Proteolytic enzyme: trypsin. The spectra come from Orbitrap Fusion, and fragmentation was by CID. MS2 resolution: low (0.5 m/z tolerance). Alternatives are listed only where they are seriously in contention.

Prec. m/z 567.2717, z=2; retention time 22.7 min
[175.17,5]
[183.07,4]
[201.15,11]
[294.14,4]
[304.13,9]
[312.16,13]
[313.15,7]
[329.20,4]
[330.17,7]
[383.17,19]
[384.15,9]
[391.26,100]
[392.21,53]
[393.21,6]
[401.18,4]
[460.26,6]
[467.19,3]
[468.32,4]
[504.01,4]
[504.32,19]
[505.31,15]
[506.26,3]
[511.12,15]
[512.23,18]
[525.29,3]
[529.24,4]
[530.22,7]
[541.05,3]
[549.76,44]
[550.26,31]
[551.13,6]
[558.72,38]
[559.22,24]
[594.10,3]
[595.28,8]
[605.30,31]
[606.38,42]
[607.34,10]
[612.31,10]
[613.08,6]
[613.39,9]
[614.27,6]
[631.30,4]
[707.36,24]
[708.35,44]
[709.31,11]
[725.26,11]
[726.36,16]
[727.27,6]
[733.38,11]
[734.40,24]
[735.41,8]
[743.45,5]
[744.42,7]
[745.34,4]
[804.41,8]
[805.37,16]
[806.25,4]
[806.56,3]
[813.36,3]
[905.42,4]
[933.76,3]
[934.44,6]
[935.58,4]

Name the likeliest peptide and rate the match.
EAEAQTISER
Match confidence: near certain, 99%

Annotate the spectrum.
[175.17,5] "y1"
[183.07,4] "b2-H2O"
[201.15,11] "b2"
[294.14,4] "?"
[304.13,9] "y2"
[312.16,13] "b3-H2O"
[313.15,7] "?"
[329.20,4] "?"
[330.17,7] "b3"
[383.17,19] "b4-H2O"
[384.15,9] "?"
[391.26,100] "y3"
[392.21,53] "?"
[393.21,6] "?"
[401.18,4] "b4"
[460.26,6] "?"
[467.19,3] "?"
[468.32,4] "?"
[504.01,4] "?"
[504.32,19] "y4"
[505.31,15] "?"
[506.26,3] "?"
[511.12,15] "?"
[512.23,18] "b5-NH3"
[525.29,3] "?"
[529.24,4] "b5"
[530.22,7] "?"
[541.05,3] "?"
[549.76,44] "?"
[550.26,31] "?"
[551.13,6] "?"
[558.72,38] "precursor-H2O^2"
[559.22,24] "?"
[594.10,3] "?"
[595.28,8] "?"
[605.30,31] "y5"
[606.38,42] "?"
[607.34,10] "?"
[612.31,10] "b6-H2O"
[613.08,6] "?"
[613.39,9] "?"
[614.27,6] "?"
[631.30,4] "?"
[707.36,24] "?"
[708.35,44] "?"
[709.31,11] "?"
[725.26,11] "?"
[726.36,16] "b7-NH3"
[727.27,6] "b7-NH3+i"
[733.38,11] "y6"
[734.40,24] "?"
[735.41,8] "?"
[743.45,5] "b7"
[744.42,7] "?"
[745.34,4] "?"
[804.41,8] "y7"
[805.37,16] "?"
[806.25,4] "?"
[806.56,3] "?"
[813.36,3] "b8-NH3"
[905.42,4] "?"
[933.76,3] "?"
[934.44,6] "?"
[935.58,4] "?"

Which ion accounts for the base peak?
At m/z 391.26: y3, corresponding to the last 3 residues (SER), charge 1+.

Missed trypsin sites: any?
No site was missed.